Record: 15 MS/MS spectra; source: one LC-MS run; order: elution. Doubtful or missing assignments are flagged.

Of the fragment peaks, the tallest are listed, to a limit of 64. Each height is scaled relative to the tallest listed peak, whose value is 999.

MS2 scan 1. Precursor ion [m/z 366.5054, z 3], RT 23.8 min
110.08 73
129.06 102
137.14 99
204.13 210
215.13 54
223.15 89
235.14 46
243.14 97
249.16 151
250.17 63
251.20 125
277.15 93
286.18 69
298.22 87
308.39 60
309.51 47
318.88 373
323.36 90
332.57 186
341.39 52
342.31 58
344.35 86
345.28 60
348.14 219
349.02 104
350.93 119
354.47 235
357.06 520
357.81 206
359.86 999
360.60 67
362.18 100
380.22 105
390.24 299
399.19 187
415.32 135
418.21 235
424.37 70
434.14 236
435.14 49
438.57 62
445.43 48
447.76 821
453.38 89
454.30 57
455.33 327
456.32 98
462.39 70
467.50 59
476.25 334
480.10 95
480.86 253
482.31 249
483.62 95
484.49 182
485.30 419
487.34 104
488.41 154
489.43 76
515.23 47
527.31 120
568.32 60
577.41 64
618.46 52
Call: HIEFHDN(deam)GK
Reliability: 99%
PTMs: deamidation on N7 | Residues whose order the peaks leave open: none
Annotated peaks:
mz,ion
204.13,y2
434.14,y4
286.18,y5++
359.86,y6++
424.37,y7++
480.86,y8++
251.20,b2
380.22,b3
527.31,b4
332.57,b5++
390.24,b6++
447.76,b7++
476.25,b8++
129.06,y1-H2O
362.18,b3-H2O
223.15,a2
435.14,y4 isotope

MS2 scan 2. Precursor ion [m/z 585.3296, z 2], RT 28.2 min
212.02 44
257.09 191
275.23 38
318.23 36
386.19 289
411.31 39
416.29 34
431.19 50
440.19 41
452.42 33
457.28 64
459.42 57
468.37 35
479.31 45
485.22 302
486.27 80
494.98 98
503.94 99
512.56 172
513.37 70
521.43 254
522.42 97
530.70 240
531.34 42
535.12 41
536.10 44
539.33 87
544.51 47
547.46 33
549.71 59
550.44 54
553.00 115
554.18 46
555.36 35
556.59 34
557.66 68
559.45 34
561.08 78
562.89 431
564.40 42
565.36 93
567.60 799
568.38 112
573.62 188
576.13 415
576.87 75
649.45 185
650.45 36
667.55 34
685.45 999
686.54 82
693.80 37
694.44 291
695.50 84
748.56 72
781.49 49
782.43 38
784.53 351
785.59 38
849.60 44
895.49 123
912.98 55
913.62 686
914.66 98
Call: (cam)-AQEVPEAIKK
Reliability: 70%
Annotated peaks:
mz,ion
275.23,y2
459.42,y4
685.45,y6
784.53,y7
913.62,y8
521.43,y9++
257.09,b2
386.19,b3
485.22,b4
782.43,b7
895.49,b8
468.37,b4-NH3
564.40,b5-H2O
565.36,b5-NH3
512.56,y9-H2O++ or b9++
576.13,precursor-H2O++
486.27,b4 isotope
686.54,y6 isotope
785.59,y7 isotope
914.66,y8 isotope

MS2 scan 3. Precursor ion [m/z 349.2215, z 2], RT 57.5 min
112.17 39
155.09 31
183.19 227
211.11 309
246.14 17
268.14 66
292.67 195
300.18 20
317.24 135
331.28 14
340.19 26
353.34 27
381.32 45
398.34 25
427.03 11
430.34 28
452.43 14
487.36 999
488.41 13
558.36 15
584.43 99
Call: (+26)-IAGIAAR
Reliability: 70%
Annotated peaks:
mz,ion
317.24,y3
430.34,y4
487.36,y5
211.11,b2
268.14,b3
381.32,b4
452.43,b5
112.17,a1
183.19,a2
353.34,a4
340.19,precursor-H2O++
488.41,y5 isotope

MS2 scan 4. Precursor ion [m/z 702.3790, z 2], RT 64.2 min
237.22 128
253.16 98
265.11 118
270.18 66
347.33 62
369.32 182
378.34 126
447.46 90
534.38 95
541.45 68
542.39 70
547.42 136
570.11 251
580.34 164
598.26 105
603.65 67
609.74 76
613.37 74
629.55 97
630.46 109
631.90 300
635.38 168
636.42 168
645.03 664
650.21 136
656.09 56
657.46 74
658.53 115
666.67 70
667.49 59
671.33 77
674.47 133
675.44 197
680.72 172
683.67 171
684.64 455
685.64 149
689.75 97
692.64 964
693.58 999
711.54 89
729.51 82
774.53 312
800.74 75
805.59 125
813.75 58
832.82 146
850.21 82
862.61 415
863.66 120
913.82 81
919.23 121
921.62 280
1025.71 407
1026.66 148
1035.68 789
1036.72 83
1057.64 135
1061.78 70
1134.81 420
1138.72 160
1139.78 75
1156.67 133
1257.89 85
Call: (+26)-DKVNFVQAEVTK
Reliability: 85%
PTMs: an acetaldehyde adduct on the N-terminus | Residues whose order the peaks leave open: A8-E9
Annotated peaks:
mz,ion
347.33,y3
547.42,y5
675.44,y6
774.53,y7
921.62,y8
1035.68,y9
1134.81,y10
631.90,y11++
270.18,b2
369.32,b3
630.46,b5
729.51,b6
1057.64,b9
1156.67,b10
1257.89,b11
629.55,b11++
657.46,y6-H2O
253.16,b2-NH3
613.37,b5-NH3
711.54,b6-H2O
1138.72,b10-H2O
693.58,precursor-H2O++
1036.72,y9 isotope

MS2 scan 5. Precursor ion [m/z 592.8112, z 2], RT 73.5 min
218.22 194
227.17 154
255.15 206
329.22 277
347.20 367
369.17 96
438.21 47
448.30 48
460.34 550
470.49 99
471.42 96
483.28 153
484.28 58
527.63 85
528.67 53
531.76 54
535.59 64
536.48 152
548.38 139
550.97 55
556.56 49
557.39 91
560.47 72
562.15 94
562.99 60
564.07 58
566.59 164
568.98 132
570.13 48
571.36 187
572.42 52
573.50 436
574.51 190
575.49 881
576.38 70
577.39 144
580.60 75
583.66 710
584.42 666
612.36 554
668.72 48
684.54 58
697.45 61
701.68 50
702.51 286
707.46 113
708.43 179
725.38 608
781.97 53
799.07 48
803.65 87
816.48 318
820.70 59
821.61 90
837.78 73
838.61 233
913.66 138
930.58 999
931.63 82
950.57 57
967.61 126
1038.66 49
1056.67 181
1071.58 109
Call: unassigned

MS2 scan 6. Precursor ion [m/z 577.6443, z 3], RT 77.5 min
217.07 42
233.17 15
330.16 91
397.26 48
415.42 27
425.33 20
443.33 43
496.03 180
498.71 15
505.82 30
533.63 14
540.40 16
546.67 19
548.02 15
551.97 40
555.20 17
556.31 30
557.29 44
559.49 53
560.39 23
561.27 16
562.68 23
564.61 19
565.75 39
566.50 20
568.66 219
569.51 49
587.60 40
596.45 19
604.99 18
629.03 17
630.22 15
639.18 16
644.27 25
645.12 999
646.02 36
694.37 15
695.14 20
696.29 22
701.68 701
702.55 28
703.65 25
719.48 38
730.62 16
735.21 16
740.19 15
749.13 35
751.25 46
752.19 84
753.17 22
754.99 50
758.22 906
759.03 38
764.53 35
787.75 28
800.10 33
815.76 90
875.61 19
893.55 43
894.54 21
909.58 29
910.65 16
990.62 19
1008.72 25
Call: TDLIN(deam)AVAEQADLTKK
Reliability: 45%
Alternative assignments: TDLINAVAEQ(deam)ADLTKK 35%
The peaks do not settle the modification site.
Annotated peaks, taking the likeliest candidate:
mz,ion
551.97,y10++
645.12,y12++
701.68,y13++
758.22,y14++
815.76,y15++
217.07,b2
330.16,b3
443.33,b4

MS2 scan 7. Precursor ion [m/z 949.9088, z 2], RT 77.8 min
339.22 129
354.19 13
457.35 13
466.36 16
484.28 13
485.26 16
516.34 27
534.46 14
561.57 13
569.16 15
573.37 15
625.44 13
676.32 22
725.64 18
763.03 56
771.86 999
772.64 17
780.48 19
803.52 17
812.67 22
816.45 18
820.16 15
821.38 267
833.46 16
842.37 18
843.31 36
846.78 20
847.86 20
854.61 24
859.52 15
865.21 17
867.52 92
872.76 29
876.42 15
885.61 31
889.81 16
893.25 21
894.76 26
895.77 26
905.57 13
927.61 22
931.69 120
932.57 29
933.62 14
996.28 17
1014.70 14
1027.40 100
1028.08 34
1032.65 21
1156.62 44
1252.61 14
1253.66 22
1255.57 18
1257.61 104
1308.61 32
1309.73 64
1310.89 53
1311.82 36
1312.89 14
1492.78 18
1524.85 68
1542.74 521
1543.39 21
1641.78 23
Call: (cam)-ISVPGMTEC(cam)PNC(cam)GEYK
Reliability: 30%
Annotated peaks:
mz,ion
867.52,y7
1027.40,y8
1156.62,y9
1257.61,y10
1542.74,y13
771.86,y13++
1641.78,y14
821.38,y14++
1032.65,b9
1524.85,y13-H2O
763.03,y13-H2O++
339.22,b3-H2O
854.61,b8-H2O

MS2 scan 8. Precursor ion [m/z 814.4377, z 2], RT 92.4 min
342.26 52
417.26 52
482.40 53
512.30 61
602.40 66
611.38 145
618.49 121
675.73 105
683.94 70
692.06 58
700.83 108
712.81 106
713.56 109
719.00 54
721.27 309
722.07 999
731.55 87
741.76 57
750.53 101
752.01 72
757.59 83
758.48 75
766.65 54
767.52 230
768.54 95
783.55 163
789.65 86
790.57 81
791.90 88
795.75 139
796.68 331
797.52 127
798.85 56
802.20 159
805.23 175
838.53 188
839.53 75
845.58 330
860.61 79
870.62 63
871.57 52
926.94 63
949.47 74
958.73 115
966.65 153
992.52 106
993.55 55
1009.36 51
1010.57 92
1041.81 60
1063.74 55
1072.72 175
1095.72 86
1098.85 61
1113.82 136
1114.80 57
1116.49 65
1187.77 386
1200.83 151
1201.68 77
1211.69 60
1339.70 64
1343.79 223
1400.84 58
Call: (cam)-AGVGVDNINIDAATLK
Reliability: 60%
Annotated peaks:
mz,ion
618.49,y6
731.55,y7
845.58,y8
958.73,y9
1072.72,y10
1187.77,y11
1343.79,y13
722.07,y14++
750.53,y15++
342.26,b4
783.55,b8
1010.57,b10
713.56,y7-H2O

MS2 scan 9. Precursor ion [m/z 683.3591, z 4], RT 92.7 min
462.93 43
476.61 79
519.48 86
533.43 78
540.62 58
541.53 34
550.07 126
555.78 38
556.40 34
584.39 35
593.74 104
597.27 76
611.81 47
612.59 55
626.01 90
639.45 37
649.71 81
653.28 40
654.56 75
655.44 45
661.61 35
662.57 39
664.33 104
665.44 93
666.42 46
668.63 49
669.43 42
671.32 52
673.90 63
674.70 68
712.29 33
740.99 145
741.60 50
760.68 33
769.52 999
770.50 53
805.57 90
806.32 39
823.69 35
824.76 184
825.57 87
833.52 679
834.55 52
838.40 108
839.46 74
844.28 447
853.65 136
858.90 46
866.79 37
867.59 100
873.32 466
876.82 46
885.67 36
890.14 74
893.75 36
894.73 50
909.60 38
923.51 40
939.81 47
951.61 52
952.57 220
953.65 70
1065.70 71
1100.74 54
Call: ISDER(+10)IEVIQGGSDR(+10)NDTIMNIVK(+8)
Reliability: 99%
PTMs: a heavy SILAC label on R5, a heavy SILAC label on R15 and a heavy SILAC label on K24 | Residues whose order the peaks leave open: D3-V8, G12-R15, N16-K24
Annotated peaks:
mz,ion
740.99,y13++
769.52,y14++
833.52,y15++
890.14,y16++
593.74,y16+++
844.28,y22+++
873.32,y23+++
952.57,b8
1065.70,b9
626.01,b11++
838.40,b15++
824.76,y15-H2O++ or y15-NH3++
853.65,b7 or b23-H2O+++
953.65,b8 isotope

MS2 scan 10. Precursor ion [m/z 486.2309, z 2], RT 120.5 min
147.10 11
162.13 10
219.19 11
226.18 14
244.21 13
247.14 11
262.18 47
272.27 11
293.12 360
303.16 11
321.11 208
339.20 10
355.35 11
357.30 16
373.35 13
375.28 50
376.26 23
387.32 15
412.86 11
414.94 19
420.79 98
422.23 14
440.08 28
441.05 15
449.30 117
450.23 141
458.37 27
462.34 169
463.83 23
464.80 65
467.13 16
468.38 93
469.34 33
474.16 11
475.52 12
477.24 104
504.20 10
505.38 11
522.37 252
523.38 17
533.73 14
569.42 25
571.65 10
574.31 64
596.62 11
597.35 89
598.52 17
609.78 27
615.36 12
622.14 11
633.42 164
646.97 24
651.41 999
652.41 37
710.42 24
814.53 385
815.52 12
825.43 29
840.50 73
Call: (+26)-MYEFLDK
Reliability: 75%
Annotated peaks:
mz,ion
262.18,y2
375.28,y3
522.37,y4
651.41,y5
814.53,y6
321.11,b2
450.23,b3
597.35,b4
710.42,b5
825.43,b6
633.42,y5-H2O
293.12,a2
477.24,precursor-H2O++
523.38,y4 isotope
598.52,b4 isotope
652.41,y5 isotope
815.52,y6 isotope

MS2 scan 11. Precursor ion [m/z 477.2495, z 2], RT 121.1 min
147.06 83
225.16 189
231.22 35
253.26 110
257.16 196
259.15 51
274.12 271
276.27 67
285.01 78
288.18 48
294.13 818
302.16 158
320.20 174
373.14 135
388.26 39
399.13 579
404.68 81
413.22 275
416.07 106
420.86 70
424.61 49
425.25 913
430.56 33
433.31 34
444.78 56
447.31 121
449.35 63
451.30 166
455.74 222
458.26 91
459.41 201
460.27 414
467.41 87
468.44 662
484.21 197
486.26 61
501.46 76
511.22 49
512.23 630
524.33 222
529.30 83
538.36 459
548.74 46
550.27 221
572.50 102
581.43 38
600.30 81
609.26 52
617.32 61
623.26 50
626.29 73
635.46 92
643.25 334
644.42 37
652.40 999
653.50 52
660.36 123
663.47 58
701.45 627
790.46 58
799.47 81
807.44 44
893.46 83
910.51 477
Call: (+26)-QFNLMFK
Reliability: 75%
Annotated peaks:
mz,ion
147.06,y1
294.13,y2
425.25,y3
538.36,y4
652.40,y5
799.47,y6
302.16,b2
529.30,b4
660.36,b5
807.44,b6
276.27,y2-H2O
285.01,b2-NH3
399.13,b3-NH3
511.22,b4-H2O
512.23,b4-NH3
790.46,b6-NH3
274.12,a2
388.26,a3
468.44,precursor-H2O++
653.50,y5 isotope

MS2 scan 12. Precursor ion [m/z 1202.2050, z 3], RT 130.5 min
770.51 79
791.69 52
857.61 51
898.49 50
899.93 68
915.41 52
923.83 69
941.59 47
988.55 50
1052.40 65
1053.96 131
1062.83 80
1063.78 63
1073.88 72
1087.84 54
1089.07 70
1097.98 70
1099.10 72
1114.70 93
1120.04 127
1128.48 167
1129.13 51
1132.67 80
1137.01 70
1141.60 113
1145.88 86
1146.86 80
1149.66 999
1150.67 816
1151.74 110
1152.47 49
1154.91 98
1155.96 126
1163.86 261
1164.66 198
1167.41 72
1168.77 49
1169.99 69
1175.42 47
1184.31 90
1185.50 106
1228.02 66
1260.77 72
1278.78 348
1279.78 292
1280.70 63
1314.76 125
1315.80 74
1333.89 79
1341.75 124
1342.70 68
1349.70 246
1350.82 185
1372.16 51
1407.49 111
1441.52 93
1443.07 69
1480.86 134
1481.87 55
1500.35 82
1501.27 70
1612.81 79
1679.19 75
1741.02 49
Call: GSLDLENKETNIQEYEEMMAEPNFWDNQTK via the M+1 peak
Reliability: 85%
PTMs: none | Residues whose order the peaks leave open: G1-K8, E9-I12, Q13-M18, P22-N23, D26-K30
Annotated peaks:
mz,ion
1149.66,y9
1278.78,y10
1349.70,y11
1480.86,y12
1145.88,y18++
857.61,b8
1314.76,b12
1128.48,b19++
1163.86,b20++
1333.89,b23++
1407.49,b24++
1500.35,b25++
1132.67,y9-NH3
1150.67,y9 isotope
1279.78,y10 isotope
1315.80,b12 isotope
1350.82,y11 isotope
1481.87,y12 isotope

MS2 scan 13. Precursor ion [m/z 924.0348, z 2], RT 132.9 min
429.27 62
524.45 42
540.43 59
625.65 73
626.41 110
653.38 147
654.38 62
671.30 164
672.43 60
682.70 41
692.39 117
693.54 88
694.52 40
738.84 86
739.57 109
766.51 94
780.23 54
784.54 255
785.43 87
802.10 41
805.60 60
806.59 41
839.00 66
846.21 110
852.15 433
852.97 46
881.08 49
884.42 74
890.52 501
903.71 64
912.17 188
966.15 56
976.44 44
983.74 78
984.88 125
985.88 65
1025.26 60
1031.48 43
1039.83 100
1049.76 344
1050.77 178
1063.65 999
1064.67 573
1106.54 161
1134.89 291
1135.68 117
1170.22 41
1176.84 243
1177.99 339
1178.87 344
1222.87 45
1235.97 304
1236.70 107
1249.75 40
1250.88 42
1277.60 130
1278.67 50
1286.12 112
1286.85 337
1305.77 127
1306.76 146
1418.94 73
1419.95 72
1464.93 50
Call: ISEVLELPNLIEIQTK(+8)
Reliability: 99%
PTMs: a heavy SILAC label on K16 | Residues whose order the peaks leave open: I1-V4, P8-L10, E12-K16
Annotated peaks:
mz,ion
626.41,y5
739.57,y6
1063.65,y9
1176.84,y10
1305.77,y11
1418.94,y12
429.27,b4
671.30,b6
784.54,b7
524.45,b5-H2O
766.51,b7-H2O
653.38,b6-H2O or y11++
672.43,b6 isotope
785.43,b7 isotope
1064.67,y9 isotope
1419.95,y12 isotope

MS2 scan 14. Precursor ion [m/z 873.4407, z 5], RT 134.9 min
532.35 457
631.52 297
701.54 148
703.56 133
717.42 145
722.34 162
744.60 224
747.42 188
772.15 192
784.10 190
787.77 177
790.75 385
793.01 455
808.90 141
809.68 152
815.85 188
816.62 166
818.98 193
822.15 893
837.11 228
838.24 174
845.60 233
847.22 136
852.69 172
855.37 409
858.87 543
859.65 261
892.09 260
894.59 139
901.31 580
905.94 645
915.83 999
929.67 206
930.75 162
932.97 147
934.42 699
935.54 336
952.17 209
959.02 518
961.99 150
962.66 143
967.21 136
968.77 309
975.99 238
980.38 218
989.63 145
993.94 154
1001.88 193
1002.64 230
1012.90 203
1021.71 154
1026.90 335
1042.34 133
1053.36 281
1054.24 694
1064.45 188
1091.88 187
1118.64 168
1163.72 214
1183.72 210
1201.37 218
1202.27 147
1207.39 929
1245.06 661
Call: RPSEEELQDLKDRYEFIGGLSPLAGTTDDQADALVSALNK via the M+1 peak
Reliability: 90%
PTMs: none | Residues whose order the peaks leave open: R1-L20, P22-A24, G25-A33, S36-K40
Annotated peaks:
mz,ion
532.35,y5
631.52,y6
744.60,y7
793.01,b20+++
822.15,b21+++
915.83,b24+++
1207.39,b33+++
1245.06,b34+++ or y12

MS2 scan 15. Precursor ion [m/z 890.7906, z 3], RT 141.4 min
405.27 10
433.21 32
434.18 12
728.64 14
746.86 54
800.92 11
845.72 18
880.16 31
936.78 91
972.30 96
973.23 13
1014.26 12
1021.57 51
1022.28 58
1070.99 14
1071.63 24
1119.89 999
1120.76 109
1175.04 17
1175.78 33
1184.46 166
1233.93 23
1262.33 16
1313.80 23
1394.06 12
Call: FGVEPVVAINAFIHDTDAEVEYVK(+8)
Reliability: 90%
PTMs: a heavy SILAC label on K24 | Residues whose order the peaks leave open: F1-G2, P5-V6, N10-I13, H14-K24
Annotated peaks:
mz,ion
1313.80,y11
880.16,y15++
936.78,y16++
972.30,y17++
1021.57,y18++
1119.89,y20++
746.86,y20+++
1184.46,y21++
1233.93,y22++
433.21,b4
728.64,b7
434.18,b4 isotope

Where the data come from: Biological source: Staphylococcus aureus subsp. aureus str. Newman. Glass-bead lysis, TCEP reduction, iodoacetamide alkylation, tryptic in-solution digest, C18 ZipTip desalting; nanoLC (20 cm C18, 180 min acetonitrile gradient) on Orbitrap Elite/Velos Pro, full scan at 60,000 resolution, top-20 CID MS/MS in ion trap. The proteins had been digested by trypsin. Precursors were fragmented using CID. Low-resolution MS/MS; allow 0.5 m/z on fragment masses.